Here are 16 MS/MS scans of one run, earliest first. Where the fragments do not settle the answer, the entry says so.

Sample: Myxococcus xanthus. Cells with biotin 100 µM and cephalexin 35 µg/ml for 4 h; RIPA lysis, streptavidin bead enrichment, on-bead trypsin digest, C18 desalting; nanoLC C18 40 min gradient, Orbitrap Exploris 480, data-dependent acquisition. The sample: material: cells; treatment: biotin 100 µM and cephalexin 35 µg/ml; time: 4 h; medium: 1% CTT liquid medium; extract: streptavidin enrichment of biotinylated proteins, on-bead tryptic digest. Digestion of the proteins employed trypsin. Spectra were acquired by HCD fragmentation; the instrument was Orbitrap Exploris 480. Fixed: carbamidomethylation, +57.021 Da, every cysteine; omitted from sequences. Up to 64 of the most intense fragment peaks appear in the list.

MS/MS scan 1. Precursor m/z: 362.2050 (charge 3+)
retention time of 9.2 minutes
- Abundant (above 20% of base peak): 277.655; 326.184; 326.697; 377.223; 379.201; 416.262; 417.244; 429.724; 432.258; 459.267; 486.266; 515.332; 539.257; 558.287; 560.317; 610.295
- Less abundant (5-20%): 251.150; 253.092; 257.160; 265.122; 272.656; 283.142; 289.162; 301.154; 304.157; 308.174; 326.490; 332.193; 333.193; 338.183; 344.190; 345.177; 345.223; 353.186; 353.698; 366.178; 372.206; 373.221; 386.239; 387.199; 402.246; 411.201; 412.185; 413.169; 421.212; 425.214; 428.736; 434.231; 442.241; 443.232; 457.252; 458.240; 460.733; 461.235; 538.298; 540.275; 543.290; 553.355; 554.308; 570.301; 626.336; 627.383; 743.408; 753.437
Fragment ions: 301.154 (int DGK), 332.193 (y(3)+), 372.206 (y(7)++), 412.185 (int PEAN), 421.212 (y(8)-NH3++), 429.724 (y(8)++), 443.232 (y(4)-H2O+), 461.235 (y(4)+), 486.266 (y(9)++), 540.275 (y(5)-H2O+), 558.287 (y(5)+), 743.408 (y(7)+)
Sequence: LLDGKPEANK
Chance of being right: 99%
Modifications: none; Formula: C47H81N13O16; Theoretical neutral mass: 1083.5924 Da

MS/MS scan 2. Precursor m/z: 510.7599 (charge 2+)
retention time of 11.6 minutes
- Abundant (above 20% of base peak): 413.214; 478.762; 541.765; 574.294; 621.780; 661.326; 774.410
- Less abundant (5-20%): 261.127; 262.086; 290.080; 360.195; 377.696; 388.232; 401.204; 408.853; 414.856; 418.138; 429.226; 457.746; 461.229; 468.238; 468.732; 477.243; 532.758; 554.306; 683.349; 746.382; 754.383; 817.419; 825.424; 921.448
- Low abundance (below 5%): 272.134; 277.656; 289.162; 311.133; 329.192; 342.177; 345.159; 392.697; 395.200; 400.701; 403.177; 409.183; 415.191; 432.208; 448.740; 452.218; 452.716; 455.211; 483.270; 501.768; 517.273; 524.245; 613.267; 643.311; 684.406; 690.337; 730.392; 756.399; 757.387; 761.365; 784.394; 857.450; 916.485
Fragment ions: 272.134 (y(2)-NH3+), 289.162 (y(2)+), 388.232 (y(3)+), 429.226 (y(8)-CH4SO++), 452.218 (y(8)-H2O++), 452.716 (y(8)-NH3++), 461.229 (y(8)++), 478.762 (p-CH4SO++), 517.273 (y(4)+), 574.294 (y(5)+), 756.399 (y(7)-H2O+), 757.387 (y(7)-NH3+), 774.410 (y(7)+), 857.450 (y(8)-CH4SO+), 921.448 (y(8)+)
Sequence: VM[Oxidation]TVGEVNR
Chance of being right: 45%
Close rivals: VTM[Oxidation]VGEVNR (25%)

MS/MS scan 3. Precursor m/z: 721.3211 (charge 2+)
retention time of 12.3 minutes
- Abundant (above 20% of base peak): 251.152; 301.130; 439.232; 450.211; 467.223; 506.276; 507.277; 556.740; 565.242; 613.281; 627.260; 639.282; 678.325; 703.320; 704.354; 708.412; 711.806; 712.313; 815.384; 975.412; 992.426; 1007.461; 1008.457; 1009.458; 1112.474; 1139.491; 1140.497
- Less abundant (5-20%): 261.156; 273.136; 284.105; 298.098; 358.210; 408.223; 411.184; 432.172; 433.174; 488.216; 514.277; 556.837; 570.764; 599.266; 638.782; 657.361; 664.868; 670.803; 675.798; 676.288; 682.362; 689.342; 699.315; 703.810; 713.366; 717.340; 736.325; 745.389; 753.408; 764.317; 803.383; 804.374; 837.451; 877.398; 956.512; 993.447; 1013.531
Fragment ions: 251.152 (int LH), 298.098 (int HC), 411.184 (int LHC), 439.232 (a(4)+), 450.211 (y(4)+), 467.223 (b(4)+), 488.216 (y(8)++), 556.740 (y(9)++), 565.242 (y(5)+), 613.281 (y(10)++), 627.260 (b(5)+), 670.803 (y(11)++), 678.325 (y(6)+), 712.313 (p-H2O++), 736.325 (a(6)+), 764.317 (b(6)+), 815.384 (y(7)+), 877.398 (b(7)+), 975.412 (y(8)+), 992.426 (b(8)+), 1112.474 (y(9)+)
Sequence: TDLHCHLDGSMR
Chance of being right: 99%
Modifications: only the fixed ones; Formula: C57H92N20O20S2; Theoretical neutral mass: 1440.6238 Da

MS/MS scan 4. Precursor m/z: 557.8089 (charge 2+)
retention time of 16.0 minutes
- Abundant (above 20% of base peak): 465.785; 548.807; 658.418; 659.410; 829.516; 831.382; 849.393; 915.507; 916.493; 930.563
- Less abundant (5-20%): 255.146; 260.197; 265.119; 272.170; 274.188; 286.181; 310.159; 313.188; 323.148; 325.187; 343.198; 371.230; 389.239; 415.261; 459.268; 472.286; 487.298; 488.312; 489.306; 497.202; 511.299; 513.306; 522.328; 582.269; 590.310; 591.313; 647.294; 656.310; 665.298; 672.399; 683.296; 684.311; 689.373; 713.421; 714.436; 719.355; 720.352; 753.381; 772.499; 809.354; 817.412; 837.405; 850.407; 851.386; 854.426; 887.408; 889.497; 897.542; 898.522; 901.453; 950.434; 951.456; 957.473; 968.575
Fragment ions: 260.197 (y(2)+), 371.230 (y(3)-H2O+), 389.239 (y(3)+), 488.312 (y(4)+), 497.202 (b(5)-NH3+), 548.807 (p-H2O++), 658.418 (y(6)+), 837.405 (b(8)-H2O+), 915.507 (y(8)+)
Sequence: QAEQGIVELK
Chance of being right: 90%
Modifications: none; Formula: C48H83N13O17; Theoretical neutral mass: 1113.6030 Da; From protein: Cell division protein FtsZ (ftsZ, A0AAE6G4L7); Protein positions: 145-154; Organism: Myxococcus xanthus

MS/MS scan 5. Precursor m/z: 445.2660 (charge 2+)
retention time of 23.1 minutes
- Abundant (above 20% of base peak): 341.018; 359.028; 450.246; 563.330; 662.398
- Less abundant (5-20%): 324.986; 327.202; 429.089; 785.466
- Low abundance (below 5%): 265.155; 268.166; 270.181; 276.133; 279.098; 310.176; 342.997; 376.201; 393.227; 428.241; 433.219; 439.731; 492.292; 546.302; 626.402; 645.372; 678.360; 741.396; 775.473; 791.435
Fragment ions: 270.181 (int VIG), 276.133 (int GFA), 310.176 (b(3)-NH3+), 327.202 (b(3)+), 376.201 (y(3)-NH3+), 393.227 (y(3)+), 433.219 (y(4)-NH3+), 450.246 (y(4)+), 546.302 (y(5)-NH3+), 563.330 (y(5)+), 645.372 (y(6)-NH3+), 662.398 (y(6)+)
Sequence: NIVIGFAR
Chance of being right: 99%
Modifications: none; Formula: C41H68N12O10; Theoretical neutral mass: 888.5181 Da

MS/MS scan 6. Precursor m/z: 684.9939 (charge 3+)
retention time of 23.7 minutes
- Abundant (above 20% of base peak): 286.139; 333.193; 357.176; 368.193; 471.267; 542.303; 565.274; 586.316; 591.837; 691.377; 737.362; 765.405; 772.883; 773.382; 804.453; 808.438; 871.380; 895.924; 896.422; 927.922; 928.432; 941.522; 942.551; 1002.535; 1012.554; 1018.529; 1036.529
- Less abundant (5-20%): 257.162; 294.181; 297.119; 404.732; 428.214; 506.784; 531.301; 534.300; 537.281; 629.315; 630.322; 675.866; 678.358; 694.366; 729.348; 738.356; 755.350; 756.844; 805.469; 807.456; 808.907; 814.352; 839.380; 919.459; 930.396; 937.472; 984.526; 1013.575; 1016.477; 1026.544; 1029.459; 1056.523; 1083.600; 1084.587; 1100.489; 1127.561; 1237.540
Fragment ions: 294.181 (y(2)+), 756.844 (y(14)++), 814.352 (y(15)++), 839.380 (y(16)-CH4SO++), 871.380 (y(16)++), 895.924 (y(17)-CH4SO++), 896.422 (y(17)-CH4SO++ iso1), 927.922 (y(17)++), 930.396 (y(8)+), 1029.459 (y(9)+), 1100.489 (y(10)+), 1237.540 (y(11)+)
Sequence: VVINDGAFHAVDSSEM[Oxidation]AFK
Chance of being right: 99%
Modifications: oxidation on M16; Formula: C90H137N23O30S; Theoretical neutral mass: 2051.9622 Da; From protein: Elongation factor G 1 (fusA1, Q1D9P5); Protein positions: 566-584; Organism: Myxococcus xanthus
Likely interfering peptide: ADVAAHITGTVWK (2+, m/z 684.87): 286.139 (b(3)+), 333.193 (y(2)+), 357.176 (b(4)+), 428.214 (b(5)+), 565.274 (b(6)+), 678.358 (b(7)+), 691.377 (y(6)+), 937.472 (b(10)+), 941.522 (y(8)+), 1012.554 (y(9)+), 1083.600 (y(10)+)

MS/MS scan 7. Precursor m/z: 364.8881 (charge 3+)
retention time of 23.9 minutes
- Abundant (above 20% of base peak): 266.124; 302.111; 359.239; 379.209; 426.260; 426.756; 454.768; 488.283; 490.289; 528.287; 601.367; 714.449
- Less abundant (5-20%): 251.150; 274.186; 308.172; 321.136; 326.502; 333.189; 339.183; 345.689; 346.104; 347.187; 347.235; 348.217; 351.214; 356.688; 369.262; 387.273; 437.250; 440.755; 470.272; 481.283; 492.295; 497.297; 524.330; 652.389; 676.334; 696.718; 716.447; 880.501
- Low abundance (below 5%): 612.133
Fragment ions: 251.150 (int HL), 266.124 (int AGH), 308.172 (int GHL), 351.214 (a(4)+), 359.239 (y(3)+), 379.209 (b(4)+), 426.260 (y(7)++), 454.768 (y(8)++), 470.272 (y(4)-H2O+), 481.283 (y(9)-H2O++), 488.283 (y(4)+), 490.289 (y(9)++), 492.295 (b(5)+), 601.367 (y(5)+), 714.449 (y(6)+)
Sequence: LAGHLIELAR
Chance of being right: 99%
Modifications: none; Formula: C49H85N15O13; Theoretical neutral mass: 1091.6451 Da; From protein: Non-ribosomal peptide synthetase/polyketide synthase (MXAN_3779, Q1D5W2); Protein positions: 9114-9123; Organism: Myxococcus xanthus
Likely interfering peptide: VIDLQHLVR (3+, m/z 364.89): 274.186 (y(2)+), 387.273 (y(3)+), 524.330 (y(4)+), 652.389 (y(5)+), 880.501 (y(7)+)

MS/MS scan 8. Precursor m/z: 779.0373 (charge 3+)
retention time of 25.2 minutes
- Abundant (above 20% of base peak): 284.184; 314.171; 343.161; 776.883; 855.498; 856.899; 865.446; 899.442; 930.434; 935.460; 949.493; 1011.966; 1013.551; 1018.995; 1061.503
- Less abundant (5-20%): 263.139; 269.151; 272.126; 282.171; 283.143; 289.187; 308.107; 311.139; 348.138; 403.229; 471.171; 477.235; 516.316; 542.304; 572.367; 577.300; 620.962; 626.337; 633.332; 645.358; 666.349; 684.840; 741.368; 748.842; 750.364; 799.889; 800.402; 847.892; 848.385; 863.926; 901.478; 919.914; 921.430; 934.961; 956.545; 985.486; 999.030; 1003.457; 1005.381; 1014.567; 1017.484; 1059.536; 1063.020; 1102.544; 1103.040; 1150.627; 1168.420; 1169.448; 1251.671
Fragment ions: 348.138 (b(3)-H2O+), 572.367 (y(5)+), 684.840 (y(13)++), 750.364 (y(14)++), 799.889 (y(15)++), 863.926 (y(16)++), 899.442 (y(17)++), 934.961 (y(18)++), 935.460 (y(18)++ iso1), 985.486 (y(19)++), 1102.544 (y(21)++), 1103.040 (y(21)++ iso1)
Sequence: MSFTAAQVMGPEHGGFDGALRR
Chance of being right: 90%
Modifications: none; Formula: C100H155N31O30S2; Theoretical neutral mass: 2334.0998 Da

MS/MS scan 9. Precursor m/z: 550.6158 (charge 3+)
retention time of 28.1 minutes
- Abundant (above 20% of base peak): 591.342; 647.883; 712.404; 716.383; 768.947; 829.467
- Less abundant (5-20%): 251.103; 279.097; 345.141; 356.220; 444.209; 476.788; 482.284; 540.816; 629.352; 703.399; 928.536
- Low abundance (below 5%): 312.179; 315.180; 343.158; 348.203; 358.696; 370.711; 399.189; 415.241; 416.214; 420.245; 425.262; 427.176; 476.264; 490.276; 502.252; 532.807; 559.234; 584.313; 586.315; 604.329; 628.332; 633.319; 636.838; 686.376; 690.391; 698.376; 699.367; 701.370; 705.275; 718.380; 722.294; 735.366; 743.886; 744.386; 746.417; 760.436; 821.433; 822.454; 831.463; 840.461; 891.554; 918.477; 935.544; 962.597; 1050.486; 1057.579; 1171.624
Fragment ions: 251.103 (a(2)+), 279.097 (b(2)+), 312.179 (y(2)+), 315.180 (y(5)++), 345.141 (int TNE), 358.696 (y(6)++), 415.241 (y(7)++), 425.262 (y(3)+), 444.209 (int VTNE), 482.284 (y(4)+), 586.315 (y(10)++), 629.352 (y(5)+), 636.838 (y(11)++), 686.376 (y(12)++), 698.376 (y(6)-H2O+), 705.275 (b(6)-NH3+), 716.383 (y(6)+), 722.294 (b(6)+), 735.366 (y(13)-NH3++), 743.886 (y(13)++), 744.386 (y(13)++ iso1), 829.467 (y(7)+), 928.536 (y(8)+), 1057.579 (y(9)+), 1171.624 (y(10)+)
Sequence: YDVTNEVLSFGIHR
Chance of being right: 99%
Modifications: none; Formula: C74H112N20O23; Theoretical neutral mass: 1648.8209 Da

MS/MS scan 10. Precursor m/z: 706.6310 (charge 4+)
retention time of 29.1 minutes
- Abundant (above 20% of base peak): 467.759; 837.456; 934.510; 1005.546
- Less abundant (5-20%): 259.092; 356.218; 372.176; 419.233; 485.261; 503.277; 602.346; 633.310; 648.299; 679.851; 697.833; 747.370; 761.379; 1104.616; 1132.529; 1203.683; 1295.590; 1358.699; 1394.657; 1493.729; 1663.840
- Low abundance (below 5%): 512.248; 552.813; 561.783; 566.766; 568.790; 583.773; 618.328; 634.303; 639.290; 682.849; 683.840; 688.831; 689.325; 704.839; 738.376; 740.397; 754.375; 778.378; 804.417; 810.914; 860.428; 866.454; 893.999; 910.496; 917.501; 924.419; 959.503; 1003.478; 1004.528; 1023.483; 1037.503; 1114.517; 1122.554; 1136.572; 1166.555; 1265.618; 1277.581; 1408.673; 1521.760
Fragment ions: 259.092 (int EE), 356.218 (b(3)+), 372.176 (int LEE), 419.233 (y(7)++), 467.759 (y(8)++), 485.261 (b(4)+), 503.277 (y(9)++), 552.813 (y(10)++), 602.346 (y(11)++), 679.851 (b(12)++), 740.397 (y(6)+), 761.379 (b(13)++), 810.914 (b(14)++), 837.456 (y(7)+), 866.454 (y(23)+++), 910.496 (y(17)++), 934.510 (y(8)+), 1005.546 (y(9)+), 1104.616 (y(10)+), 1203.683 (y(11)+), 1358.699 (b(12)+), 1521.760 (b(13)+)
Sequence: LLEELYSRPDAAYVVVAPPSHEVLR
Chance of being right: 99%
Modifications: none; Formula: C129H203N33O38; Theoretical neutral mass: 2822.4967 Da

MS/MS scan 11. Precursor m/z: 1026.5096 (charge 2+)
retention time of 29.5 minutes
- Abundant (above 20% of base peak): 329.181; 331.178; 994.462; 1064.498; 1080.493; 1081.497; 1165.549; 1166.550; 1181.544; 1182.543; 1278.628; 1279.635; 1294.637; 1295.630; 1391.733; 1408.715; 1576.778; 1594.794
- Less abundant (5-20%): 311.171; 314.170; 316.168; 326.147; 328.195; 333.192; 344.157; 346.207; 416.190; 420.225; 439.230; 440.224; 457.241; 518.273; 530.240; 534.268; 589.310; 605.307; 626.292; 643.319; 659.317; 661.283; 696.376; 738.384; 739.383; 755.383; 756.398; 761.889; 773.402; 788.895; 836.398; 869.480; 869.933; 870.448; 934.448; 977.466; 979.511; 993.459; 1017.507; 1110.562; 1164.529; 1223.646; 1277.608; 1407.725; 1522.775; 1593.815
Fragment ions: 314.170 (b(3)+), 316.168 (int ALM), 530.240 (b(5)+), 661.283 (b(6)+), 696.376 (y(12)++), 761.889 (y(13)++), 836.398 (b(15)++), 869.933 (y(15)++), 934.448 (y(16)++), 979.511 (y(8)+), 1017.507 (p-H2O++), 1110.562 (y(9)+), 1223.646 (y(10)+), 1391.733 (y(12)+), 1522.775 (y(13)+)
Sequence: IAESEMPALMAIREEYAK
Chance of being right: 90%
Modifications: none; Formula: C89H146N22O29S2; Theoretical neutral mass: 2051.0067 Da; From protein: Adenosylhomocysteinase (ahcY, Q1CY84); Protein positions: 29-46; Organism: Myxococcus xanthus

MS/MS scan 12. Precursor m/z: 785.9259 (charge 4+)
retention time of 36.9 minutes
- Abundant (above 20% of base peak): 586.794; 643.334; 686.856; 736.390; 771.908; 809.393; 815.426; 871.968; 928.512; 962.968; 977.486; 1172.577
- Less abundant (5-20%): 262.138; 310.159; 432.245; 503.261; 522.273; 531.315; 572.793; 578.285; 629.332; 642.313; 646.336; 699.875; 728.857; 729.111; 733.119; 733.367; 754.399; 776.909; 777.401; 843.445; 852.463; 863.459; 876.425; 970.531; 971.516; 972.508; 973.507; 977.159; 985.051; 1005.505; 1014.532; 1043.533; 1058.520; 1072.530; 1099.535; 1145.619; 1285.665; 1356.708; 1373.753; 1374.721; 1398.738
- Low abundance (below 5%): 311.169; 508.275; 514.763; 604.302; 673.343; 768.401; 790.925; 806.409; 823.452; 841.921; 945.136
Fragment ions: 262.138 (y(2)+), 432.245 (y(4)+), 522.273 (b(10)++), 531.315 (y(5)+), 578.285 (b(11)-NH3++), 586.794 (b(11)++), 629.332 (b(6)+), 643.334 (b(12)++), 646.336 (y(6)+), 686.856 (y(13)++), 699.875 (b(13)++), 736.390 (y(14)++), 771.908 (y(15)++), 790.925 (b(15)-H2O++), 806.409 (y(16)-H2O++), 815.426 (y(16)++), 843.445 (b(8)+), 863.459 (y(17)-NH3++), 871.968 (y(17)++), 876.425 (y(8)+), 928.512 (y(18)++), 972.508 (b(9)+), 973.507 (b(9)+ iso1), 985.051 (y(19)++), 1014.532 (y(29)+++), 1043.533 (b(10)+), 1172.577 (b(11)+), 1285.665 (b(12)+), 1374.721 (b(27)-H2O++), 1398.738 (b(13)+)
Sequence: VGNETKTLEAEILLSAVGRSPVTEDVGLDK
Chance of being right: 99%
Modifications: none; Formula: C135H230N36O49; Theoretical neutral mass: 3139.6612 Da

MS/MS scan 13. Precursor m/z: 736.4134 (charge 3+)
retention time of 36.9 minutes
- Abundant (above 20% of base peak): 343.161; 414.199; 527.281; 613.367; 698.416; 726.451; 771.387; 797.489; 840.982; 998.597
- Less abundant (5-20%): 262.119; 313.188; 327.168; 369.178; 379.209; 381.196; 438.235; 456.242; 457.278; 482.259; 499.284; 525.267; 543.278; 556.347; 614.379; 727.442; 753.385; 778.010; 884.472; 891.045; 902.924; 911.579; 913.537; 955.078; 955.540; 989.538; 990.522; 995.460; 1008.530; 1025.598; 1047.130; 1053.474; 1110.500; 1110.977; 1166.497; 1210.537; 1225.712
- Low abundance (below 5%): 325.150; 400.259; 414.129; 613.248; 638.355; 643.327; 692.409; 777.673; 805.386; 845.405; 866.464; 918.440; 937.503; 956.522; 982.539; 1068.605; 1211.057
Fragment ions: 313.188 (int QAI), 325.150 (b(3)-H2O+), 343.161 (b(3)+), 400.259 (y(4)+), 414.199 (b(4)+), 456.242 (int PTGSI), 457.278 (y(5)+), 499.284 (a(5)+), 527.281 (b(5)+), 543.278 (int PTGSIS), 556.347 (y(6)+), 613.367 (y(7)+), 726.451 (y(8)+), 797.489 (y(9)+), 840.982 (y(18)++), 1025.598 (y(11)+), 1225.712 (y(13)+)
Sequence: DVQAIPTGSISLDIALGVGGVPK
Chance of being right: 99%
Modifications: none; Formula: C98H167N25O32; Theoretical neutral mass: 2206.2209 Da

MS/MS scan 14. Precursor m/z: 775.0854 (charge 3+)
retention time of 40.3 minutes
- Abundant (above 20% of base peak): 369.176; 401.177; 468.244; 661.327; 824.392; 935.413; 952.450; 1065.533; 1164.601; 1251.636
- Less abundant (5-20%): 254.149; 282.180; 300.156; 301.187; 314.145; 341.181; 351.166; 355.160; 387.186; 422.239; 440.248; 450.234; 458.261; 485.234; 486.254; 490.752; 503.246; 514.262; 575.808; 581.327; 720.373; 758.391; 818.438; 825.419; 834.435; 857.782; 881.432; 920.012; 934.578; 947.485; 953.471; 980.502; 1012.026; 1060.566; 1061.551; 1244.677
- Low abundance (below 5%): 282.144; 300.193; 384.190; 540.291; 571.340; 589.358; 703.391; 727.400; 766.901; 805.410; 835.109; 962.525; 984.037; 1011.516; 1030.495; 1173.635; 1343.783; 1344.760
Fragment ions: 485.234 (b(5)+), 818.438 (y(7)+), 881.432 (b(9)+), 920.012 (y(17)++), 947.485 (y(8)+), 980.502 (b(10)+), 984.037 (y(18)++), 1060.566 (y(9)+), 1061.551 (b(11)-H2O+), 1173.635 (y(10)+), 1244.677 (y(11)+)
Sequence: TPSAQPGEIVVALIEDEATVKR
Chance of being right: 90%
Modifications: none; Formula: C101H171N27O35; Theoretical neutral mass: 2322.2431 Da; From protein: LexA repressor (lexA, Q1D406); Protein positions: 152-173; Organism: Myxococcus xanthus

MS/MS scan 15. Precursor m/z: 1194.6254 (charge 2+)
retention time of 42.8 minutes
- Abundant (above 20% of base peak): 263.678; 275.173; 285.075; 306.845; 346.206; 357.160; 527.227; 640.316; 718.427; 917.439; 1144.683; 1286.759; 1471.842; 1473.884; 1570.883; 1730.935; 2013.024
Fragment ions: 275.173 (y(3)+), 346.206 (y(4)+), 357.160 (b(3)+), 527.227 (b(5)-H2O+), 640.316 (b(6)-H2O+), 917.439 (b(8)+), 1144.683 (y(12)+), 1286.759 (y(14)+), 1471.842 (y(16)+), 1570.883 (y(17)+), 1730.935 (y(18)+)
Sequence: CPVSTICVGQAASMGALLLLAGAK
Chance of being right: 90%
Modifications: only the fixed ones; Formula: C102H178N28O31S3; Theoretical neutral mass: 2387.2375 Da; From protein: ATP-dependent Clp protease proteolytic subunit 2 (clpP2, O30612); Protein positions: 85-108; Organism: Myxococcus xanthus

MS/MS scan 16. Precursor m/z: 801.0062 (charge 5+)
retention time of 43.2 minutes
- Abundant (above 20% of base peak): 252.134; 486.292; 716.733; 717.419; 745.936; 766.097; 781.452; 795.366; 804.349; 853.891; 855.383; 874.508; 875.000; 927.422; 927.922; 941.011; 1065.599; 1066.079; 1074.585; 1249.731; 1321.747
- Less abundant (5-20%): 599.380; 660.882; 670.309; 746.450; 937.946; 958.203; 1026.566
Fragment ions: 486.292 (y(4)+), 599.380 (y(5)+), 660.882 (y(12)++), 716.733 (y(21)+++), 745.936 (y(14)++), 781.452 (y(15)++), 795.366 (b(15)-H2O++), 804.349 (b(15)++), 853.891 (b(16)++), 874.508 (y(17)++), 927.422 (b(17)++), 927.922 (b(17)++ iso1), 1065.599 (y(9)+), 1066.079 (y(21)-NH3++), 1074.585 (y(21)++), 1249.731 (y(11)+)
Sequence: VHPNDDVNKGQSSNDVFPTAMSVAAVAAITEHVLPELK
Chance of being right: 90%
Modifications: none; Formula: C174H278N48O58S; Theoretical neutral mass: 4000.0000 Da; From protein: Fumarate hydratase class II (fumC, P95331); Protein positions: 130-167; Organism: Myxococcus xanthus